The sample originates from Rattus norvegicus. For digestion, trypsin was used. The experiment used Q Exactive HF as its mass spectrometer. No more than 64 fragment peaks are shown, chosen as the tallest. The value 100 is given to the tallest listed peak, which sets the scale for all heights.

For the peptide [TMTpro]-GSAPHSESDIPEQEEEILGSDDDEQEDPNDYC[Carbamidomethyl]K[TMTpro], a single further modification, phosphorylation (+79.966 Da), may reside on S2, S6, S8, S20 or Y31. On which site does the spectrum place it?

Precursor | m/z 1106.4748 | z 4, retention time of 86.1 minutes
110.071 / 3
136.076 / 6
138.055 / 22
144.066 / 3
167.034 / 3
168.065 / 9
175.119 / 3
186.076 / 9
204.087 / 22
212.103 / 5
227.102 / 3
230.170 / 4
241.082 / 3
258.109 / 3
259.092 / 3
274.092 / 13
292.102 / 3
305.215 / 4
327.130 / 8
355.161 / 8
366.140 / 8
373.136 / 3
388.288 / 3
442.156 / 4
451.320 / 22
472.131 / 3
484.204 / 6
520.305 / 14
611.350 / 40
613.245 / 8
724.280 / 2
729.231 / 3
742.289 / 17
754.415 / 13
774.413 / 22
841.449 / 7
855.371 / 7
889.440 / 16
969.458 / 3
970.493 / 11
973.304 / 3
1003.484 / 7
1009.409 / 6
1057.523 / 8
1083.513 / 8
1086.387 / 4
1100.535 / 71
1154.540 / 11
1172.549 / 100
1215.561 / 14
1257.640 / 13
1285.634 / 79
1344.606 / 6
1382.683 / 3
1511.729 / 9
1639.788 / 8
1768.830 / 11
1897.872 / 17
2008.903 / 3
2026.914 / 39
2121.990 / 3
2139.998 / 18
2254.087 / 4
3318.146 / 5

The ions y3 at 774.413, y4 at 889.440 and y6 at 1100.535 fit S20 and not Y31. It is S20, and not S8, that fits b9 at 1172.549, b10 at 1285.634 and b16 at 2026.914. It is S20, and not S6, that fits b9 at 1172.549, b10 at 1285.634 and b16 at 2026.914. Localized to S20: [TMTpro]-GSAPHSESDIPEQEEEILGS[Phospho]DDDEQEDPNDYC[Carbamidomethyl]K[TMTpro].

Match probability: 0.99
Peak annotations: 110.071: imm. H | 136.076: imm. Y | 212.103: internal PN | 227.102: internal PE | 241.082: internal EE-H2O | 258.109: internal EQ | 259.092: internal EE | 305.215: cleaved tag | 327.130: internal DPN | 355.161: internal PEQ | 373.136: internal DEQ | 442.156: internal DPND | 451.320: y1 | 484.204: internal PEQE | 520.305: b3 | 611.350: y2 | 613.245: internal PEQEE | 742.289: internal PEQEEE | 754.415: b5 | 774.413: y3 | 841.449: b6 | 889.440: y4 | 970.493: b7 | 1003.484: y5 | 1057.523: b8 | 1083.513: y6-NH3 | 1100.535: y6 | 1154.540: b9-H2O | 1172.549: b9 | 1215.561: y7 | 1257.640: a10 | 1285.634: b10 | 1344.606: y8 | 1382.683: b11 | 1511.729: b12 | 1639.788: b13 | 1768.830: b14 | 1897.872: b15 | 2008.903: b16-H2O | 2026.914: b16 | 2121.990: b17-H2O | 2139.998: b17